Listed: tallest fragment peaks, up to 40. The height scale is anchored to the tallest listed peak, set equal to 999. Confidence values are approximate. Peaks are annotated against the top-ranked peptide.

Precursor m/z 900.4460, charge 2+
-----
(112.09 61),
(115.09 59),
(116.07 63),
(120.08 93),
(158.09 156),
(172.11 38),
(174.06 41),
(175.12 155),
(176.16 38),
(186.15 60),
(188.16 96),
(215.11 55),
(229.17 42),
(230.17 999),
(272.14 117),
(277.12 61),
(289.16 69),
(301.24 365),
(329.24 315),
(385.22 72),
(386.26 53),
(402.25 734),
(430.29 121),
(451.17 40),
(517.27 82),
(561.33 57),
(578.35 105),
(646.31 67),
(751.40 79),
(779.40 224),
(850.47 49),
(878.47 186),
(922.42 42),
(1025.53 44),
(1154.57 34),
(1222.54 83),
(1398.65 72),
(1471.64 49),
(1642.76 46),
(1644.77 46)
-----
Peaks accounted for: 112.09 imm. R-NH3, 120.08 imm. F, 158.09 y1-NH3+, 175.12 y1+, 215.11 y2-NH3+, 230.17 cleaved tag, 272.14 y3-NH3+, 277.12 internal FE, 289.16 y3+, 301.24 a1+, 329.24 b1+, 385.22 y4-NH3+, 402.25 y4+, 430.29 b2+, 451.17 internal TMW[Dioxidation], 517.27 y5+, 561.33 b3+, 646.31 y6+, 751.40 a4+, 779.40 b4+, 850.47 a5+, 878.47 b5+, 922.42 y8+, 1025.53 b6+, 1154.57 b7+, 1222.54 y10-NH3+, 1398.65 b9+, 1471.64 y12+
Call: [TMT6plex]-VTMW[Dioxidation]VFEEDIGGR
Assignment confidence: 0.90
Other candidates: none
Chemical formula: C77[13C]4H123N18[15N]O25S
Monoisotopic mass: 1798.8763 Da
Share of listed intensity explained: 87%
Backbone bonds with an ion: 11 of 12
From protein: Glycerol-3-phosphate dehydrogenase [NAD(+)], cytoplasmic (Gpd1, P13707)
Residues: 36-48
Protein's organism: Mus musculus
Stretches of unproven order: none

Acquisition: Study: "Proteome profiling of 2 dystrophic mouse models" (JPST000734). Organism of origin: Mus musculus. Sample details: strain: C57BL/6 background; material: tibialis anterior muscle; health: mixed: healthy and Duchenne muscular dystrophy models; time: 16 weeks of age; multiplexed genotypes: wild type, mdx, mdx52 (3 mice each); fraction: IEF fraction 28. Protease for the digest: trypsin. The instrument was Q Exactive, and the fragmentation method was HCD.